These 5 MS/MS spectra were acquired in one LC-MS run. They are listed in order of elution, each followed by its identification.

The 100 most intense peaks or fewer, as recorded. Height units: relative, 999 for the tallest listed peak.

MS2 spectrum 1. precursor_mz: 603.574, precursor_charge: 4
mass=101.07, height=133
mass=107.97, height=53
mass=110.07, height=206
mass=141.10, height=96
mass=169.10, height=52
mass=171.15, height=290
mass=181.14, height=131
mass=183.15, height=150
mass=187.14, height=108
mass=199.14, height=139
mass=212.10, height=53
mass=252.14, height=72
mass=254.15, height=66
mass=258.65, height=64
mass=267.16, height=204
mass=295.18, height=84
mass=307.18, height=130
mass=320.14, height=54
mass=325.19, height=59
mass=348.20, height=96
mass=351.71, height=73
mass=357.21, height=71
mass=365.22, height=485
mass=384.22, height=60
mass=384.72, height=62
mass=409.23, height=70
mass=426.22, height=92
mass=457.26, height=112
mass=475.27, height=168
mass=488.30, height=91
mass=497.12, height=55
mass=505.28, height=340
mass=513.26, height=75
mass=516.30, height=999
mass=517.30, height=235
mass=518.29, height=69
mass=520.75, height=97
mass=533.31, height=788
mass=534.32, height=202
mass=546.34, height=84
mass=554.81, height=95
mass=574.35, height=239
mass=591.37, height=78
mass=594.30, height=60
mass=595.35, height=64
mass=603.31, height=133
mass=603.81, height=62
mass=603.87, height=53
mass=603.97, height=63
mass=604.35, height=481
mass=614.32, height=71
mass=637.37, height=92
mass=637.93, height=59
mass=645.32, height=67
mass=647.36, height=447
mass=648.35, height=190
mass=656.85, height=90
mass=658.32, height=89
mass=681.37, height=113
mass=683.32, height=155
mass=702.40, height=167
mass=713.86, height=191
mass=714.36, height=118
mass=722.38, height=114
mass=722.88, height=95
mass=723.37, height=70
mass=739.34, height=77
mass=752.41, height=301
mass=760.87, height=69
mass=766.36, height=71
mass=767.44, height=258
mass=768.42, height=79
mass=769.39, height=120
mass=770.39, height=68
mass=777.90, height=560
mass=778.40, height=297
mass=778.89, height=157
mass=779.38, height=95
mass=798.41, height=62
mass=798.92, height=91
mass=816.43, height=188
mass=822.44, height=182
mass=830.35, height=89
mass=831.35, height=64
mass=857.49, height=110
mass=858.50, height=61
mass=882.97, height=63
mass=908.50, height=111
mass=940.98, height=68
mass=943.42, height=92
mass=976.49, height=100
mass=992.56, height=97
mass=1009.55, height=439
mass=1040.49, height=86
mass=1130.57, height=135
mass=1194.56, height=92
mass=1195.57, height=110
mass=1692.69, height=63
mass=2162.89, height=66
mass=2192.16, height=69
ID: R[Label:13C(6)]PAGSVQNPVYHNQPLNPAPSR[Label:13C(6)] - very high, 99%
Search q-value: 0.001
Observed mass: 2410.267 Da
Peak annotations: 181.14 y1, 365.22 y3, 533.31 y5, 267.16 y5 2+, 647.36 y6, 857.49 y8, 798.41 y14 2+, 475.27 b5, 574.35 b6, 702.40 b7, 351.71 b7 2+, 816.43 b8, 457.26 b9 2+, 656.85 b12 2+, 713.86 b13 2+, 777.90 b14 2+, 882.97 b16 2+, 348.20 y3-NH3, 769.39 b14-NH3 2+, 546.34 a6, 101.07 immonium Q, 110.07 immonium H, 534.32 y5 13C, 714.36 b13 2+ 13C, 778.40 b14 2+ 13C

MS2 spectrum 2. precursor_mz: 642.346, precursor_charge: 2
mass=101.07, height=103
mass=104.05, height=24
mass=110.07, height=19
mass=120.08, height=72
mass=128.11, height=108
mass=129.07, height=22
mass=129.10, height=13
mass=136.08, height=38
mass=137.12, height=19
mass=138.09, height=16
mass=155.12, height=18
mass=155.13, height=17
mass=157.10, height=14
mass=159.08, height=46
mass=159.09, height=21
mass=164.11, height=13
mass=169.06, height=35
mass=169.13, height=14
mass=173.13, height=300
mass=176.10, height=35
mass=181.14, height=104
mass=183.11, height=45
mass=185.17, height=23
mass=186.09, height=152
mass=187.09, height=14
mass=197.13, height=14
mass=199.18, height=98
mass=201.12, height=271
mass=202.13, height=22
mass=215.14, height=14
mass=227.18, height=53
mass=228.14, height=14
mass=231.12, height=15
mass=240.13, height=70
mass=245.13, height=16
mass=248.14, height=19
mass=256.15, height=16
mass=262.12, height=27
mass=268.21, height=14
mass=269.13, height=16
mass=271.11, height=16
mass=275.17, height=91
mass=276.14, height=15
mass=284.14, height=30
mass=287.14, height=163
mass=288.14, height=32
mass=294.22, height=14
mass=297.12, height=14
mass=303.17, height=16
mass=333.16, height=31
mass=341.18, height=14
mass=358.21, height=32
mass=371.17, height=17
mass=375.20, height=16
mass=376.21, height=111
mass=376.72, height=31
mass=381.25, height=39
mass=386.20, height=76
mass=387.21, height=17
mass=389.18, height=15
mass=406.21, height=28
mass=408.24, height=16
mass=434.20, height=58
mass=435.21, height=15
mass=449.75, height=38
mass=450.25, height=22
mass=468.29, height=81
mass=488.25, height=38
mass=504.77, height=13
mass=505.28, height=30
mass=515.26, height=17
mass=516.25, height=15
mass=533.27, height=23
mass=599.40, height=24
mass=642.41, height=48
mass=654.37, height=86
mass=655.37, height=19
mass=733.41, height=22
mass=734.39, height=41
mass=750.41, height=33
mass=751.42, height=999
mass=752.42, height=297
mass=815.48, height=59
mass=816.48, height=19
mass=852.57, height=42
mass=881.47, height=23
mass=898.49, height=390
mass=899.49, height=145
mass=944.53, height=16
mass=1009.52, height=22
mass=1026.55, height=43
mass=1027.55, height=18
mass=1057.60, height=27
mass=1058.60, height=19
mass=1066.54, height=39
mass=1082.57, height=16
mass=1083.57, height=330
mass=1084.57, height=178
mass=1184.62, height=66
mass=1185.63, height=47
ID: VTGQFPWSSLR[Label:13C(6)] - very high, 99%
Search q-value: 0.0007
Observed mass: 1282.677 Da
Peak annotations: 181.14 y1, 294.22 y2, 381.25 y3, 468.29 y4, 654.37 y5, 751.42 y6, 376.21 y6 2+, 898.49 y7, 449.75 y7 2+, 1026.55 y8, 1083.57 y9, 1184.62 y10, 201.12 b2, 386.20 b4, 533.27 b5, 164.11 y1-NH3, 733.41 y6-H2O, 734.39 y6-NH3, 881.47 y7-NH3, 1009.52 y8-NH3, 504.77 y8-H2O 2+, 1066.54 y9-NH3, 183.11 b2-H2O, 240.13 b3-H2O, 515.26 b5-H2O, 173.13 a2, 358.21 a4, 505.28 a5, 159.08 internal-TG, 186.09 internal-GQ, 245.13 internal-FP, 248.14 internal-QF-CO, 256.15 internal-PW-CO, 269.13 internal-TGQ-H2O, 276.14 internal-QF, 284.14 internal-PW, 287.14 internal-TGQ, 333.16 internal-GQF, 371.17 internal-PWS, 434.20 internal-TGQF, 101.07 immonium Q, 120.08 immonium F, 159.09 immonium W, 187.09 internal-GQ 13C, 202.13 b2 13C, 288.14 internal-TGQ 13C, 376.72 y6 2+ 13C, 387.21 b4 13C, 435.21 internal-TGQF 13C, 450.25 y7 2+ 13C, 655.37 y5 13C, 752.42 y6 13C, 899.49 y7 13C, 1027.55 y8 13C, 1084.57 y9 13C, 1185.63 y10 13C

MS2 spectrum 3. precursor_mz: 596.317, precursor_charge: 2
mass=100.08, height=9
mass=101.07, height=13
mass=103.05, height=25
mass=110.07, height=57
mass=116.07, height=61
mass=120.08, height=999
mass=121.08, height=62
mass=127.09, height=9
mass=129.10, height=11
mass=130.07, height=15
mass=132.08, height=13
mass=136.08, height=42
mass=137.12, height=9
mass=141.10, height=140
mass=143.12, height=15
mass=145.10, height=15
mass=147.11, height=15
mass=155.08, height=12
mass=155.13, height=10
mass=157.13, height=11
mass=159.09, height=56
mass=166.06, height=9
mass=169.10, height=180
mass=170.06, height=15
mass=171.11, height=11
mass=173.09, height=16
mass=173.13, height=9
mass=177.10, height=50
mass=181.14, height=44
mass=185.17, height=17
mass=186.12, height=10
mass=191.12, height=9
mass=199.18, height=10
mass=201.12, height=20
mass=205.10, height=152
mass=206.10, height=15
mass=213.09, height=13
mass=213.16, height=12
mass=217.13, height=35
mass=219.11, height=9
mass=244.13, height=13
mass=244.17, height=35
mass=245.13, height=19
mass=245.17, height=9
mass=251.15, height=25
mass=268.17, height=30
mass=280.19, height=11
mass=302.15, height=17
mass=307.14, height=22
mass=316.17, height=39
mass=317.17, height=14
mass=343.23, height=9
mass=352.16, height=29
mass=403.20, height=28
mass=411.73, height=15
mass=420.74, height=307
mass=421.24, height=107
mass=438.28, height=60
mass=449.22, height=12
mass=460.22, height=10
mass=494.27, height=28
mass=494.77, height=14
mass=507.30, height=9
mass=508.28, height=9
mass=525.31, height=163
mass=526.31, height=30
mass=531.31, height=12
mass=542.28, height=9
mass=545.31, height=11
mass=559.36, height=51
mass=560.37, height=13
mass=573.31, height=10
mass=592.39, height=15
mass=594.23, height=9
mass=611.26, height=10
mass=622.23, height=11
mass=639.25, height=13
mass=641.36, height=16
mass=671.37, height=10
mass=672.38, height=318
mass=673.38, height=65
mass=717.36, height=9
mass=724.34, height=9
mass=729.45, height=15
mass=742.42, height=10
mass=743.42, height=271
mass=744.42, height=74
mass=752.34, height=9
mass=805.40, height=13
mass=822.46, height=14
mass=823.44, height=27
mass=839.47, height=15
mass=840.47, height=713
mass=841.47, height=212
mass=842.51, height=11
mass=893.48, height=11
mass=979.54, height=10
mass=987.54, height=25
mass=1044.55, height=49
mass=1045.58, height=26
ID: FGFPAFSGISR[Label:13C(6)] - very high, 99%
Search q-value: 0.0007
Observed mass: 1190.619 Da
Peak annotations: 181.14 y1, 268.17 y2, 438.28 y4, 525.31 y5, 672.38 y6, 743.42 y7, 840.47 y8, 420.74 y8 2+, 987.54 y9, 494.27 y9 2+, 1044.55 y10, 205.10 b2, 352.16 b3, 449.22 b4, 251.15 y2-NH3, 507.30 y5-H2O, 508.28 y5-NH3, 822.46 y8-H2O, 823.44 y8-NH3, 411.73 y8-H2O 2+, 177.10 a2, 141.10 internal-PA-CO, 143.12 internal-GI-CO, 169.10 internal-PA, 171.11 internal-GI, 173.13 internal-IS-CO, 191.12 internal-AF-CO, 201.12 internal-IS, 217.13 internal-FP-CO, 219.11 internal-AF, 245.13 internal-FP, 302.15 internal-GFP, 316.17 internal-FPA, 573.31 internal-PAFSGI, 120.08 immonium F, 121.08 immonium F 13C, 206.10 b2 13C, 317.17 internal-FPA 13C, 421.24 y8 2+ 13C, 494.77 y9 2+ 13C, 526.31 y5 13C, 673.38 y6 13C, 744.42 y7 13C, 841.47 y8 13C

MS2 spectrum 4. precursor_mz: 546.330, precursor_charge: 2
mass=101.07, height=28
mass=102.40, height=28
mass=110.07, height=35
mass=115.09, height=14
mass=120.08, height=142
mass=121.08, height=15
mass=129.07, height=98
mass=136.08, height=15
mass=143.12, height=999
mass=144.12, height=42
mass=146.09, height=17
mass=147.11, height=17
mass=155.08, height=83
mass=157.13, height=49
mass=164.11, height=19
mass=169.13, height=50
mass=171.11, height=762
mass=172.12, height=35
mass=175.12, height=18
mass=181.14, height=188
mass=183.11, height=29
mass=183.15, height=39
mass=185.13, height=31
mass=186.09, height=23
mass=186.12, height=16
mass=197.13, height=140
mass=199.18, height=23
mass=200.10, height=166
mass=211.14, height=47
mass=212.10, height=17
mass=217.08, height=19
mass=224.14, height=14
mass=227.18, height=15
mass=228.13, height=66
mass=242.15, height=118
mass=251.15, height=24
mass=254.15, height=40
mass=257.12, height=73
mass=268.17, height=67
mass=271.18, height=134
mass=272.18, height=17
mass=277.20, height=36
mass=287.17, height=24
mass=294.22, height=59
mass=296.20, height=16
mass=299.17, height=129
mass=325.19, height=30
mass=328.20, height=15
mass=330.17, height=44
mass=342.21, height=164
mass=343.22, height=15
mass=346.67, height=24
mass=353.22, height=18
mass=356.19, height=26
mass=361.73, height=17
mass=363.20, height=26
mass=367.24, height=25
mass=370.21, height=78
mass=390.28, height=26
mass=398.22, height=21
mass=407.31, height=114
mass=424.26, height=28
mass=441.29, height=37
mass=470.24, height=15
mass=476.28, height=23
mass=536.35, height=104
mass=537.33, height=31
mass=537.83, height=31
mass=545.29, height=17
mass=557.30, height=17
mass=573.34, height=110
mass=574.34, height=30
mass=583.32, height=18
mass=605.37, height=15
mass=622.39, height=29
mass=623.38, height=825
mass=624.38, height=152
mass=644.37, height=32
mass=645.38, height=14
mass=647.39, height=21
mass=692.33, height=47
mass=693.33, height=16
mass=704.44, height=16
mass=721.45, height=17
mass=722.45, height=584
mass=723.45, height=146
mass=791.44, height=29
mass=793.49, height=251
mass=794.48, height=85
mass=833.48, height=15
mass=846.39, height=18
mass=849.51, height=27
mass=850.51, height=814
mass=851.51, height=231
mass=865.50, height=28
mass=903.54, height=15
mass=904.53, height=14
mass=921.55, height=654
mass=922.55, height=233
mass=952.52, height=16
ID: GLAGAVSELLR[Label:13C(6)] - very high, 99%
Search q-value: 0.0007
Observed mass: 1090.645 Da
Peak annotations: 181.14 y1, 294.22 y2, 407.31 y3, 536.35 y4, 623.38 y5, 722.45 y6, 361.73 y6 2+, 793.49 y7, 850.51 y8, 921.55 y9, 171.11 b2, 242.15 b3, 299.17 b4, 370.21 b5, 164.11 y1-NH3, 277.20 y2-NH3, 390.28 y3-NH3, 605.37 y5-H2O, 704.44 y6-H2O, 353.22 y6-NH3 2+, 833.48 y8-NH3, 903.54 y9-H2O, 904.53 y9-NH3, 224.14 b3-H2O, 143.12 a2, 271.18 a4, 342.21 a5, 537.33 p-H2O 2+, 101.07 internal-AG-CO, 129.07 internal-AG, 157.13 internal-LA-CO, 185.13 internal-LA, 199.18 internal-LL-CO, 200.10 internal-AGA, 217.08 internal-SE, 227.18 internal-LL, 228.13 internal-GAV, 330.17 internal-SEL, 144.12 a2 13C, 172.12 b2 13C, 272.18 a4 13C, 343.22 a5 13C, 537.83 p-H2O 2+ 13C, 624.38 y5 13C, 723.45 y6 13C, 851.51 y8 13C, 922.55 y9 13C

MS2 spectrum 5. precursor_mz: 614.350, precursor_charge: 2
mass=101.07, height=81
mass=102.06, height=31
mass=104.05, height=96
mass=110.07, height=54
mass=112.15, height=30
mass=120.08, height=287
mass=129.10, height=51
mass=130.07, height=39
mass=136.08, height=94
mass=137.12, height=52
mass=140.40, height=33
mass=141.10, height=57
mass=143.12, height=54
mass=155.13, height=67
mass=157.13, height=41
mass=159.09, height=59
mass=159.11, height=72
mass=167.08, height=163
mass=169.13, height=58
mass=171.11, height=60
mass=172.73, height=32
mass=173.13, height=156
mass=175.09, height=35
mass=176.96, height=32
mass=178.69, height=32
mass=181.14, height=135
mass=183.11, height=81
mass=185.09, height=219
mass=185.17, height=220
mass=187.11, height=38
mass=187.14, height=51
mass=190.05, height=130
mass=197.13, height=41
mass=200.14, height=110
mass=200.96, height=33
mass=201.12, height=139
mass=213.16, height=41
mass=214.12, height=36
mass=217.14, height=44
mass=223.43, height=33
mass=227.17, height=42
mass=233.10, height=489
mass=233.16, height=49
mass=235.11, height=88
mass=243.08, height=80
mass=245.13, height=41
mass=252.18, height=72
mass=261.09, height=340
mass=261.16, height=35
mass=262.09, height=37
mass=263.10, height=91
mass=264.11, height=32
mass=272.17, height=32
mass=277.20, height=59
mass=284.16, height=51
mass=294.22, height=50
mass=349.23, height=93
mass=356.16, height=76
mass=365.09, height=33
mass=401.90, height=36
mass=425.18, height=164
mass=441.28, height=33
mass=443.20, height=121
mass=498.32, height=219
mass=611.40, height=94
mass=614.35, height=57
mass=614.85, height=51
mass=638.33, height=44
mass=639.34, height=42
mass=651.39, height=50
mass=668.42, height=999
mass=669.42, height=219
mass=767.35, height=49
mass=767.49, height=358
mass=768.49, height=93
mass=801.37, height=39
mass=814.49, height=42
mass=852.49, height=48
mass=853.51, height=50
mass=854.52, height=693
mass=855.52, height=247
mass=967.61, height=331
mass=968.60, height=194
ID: EMLSVGLGFLR[Label:13C(6)] - very high, 99%
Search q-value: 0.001
Observed mass: 1226.685 Da
Peak annotations: 181.14 y1, 294.22 y2, 498.32 y4, 611.40 y5, 668.42 y6, 767.49 y7, 854.52 y8, 967.61 y9, 261.09 b2, 277.20 y2-NH3, 651.39 y6-NH3, 243.08 b2-H2O, 356.16 b3-H2O, 443.20 b4-H2O, 102.06 a1, 233.10 a2, 614.35 p 2+, 143.12 internal-GL-CO, 159.11 internal-SV-CO, 171.11 internal-GL, 173.13 internal-LS-CO, 183.11 internal-LS-H2O, 187.11 internal-SV, 201.12 internal-LS, 217.14 internal-ML-CO, 233.16 internal-FL-CO, 245.13 internal-ML, 261.16 internal-FL, 104.05 immonium M, 120.08 immonium F, 262.09 b2 13C, 669.42 y6 13C, 768.49 y7 13C, 855.52 y8 13C

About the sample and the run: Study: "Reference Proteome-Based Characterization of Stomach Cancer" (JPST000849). Sample organism: Homo sapiens. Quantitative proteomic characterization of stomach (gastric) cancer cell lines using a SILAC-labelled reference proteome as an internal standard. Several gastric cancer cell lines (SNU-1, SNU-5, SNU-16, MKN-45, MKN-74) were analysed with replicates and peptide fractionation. The peptides come from proteins digested with trypsin. Spectra from Q Exactive, fragmentation method HCD.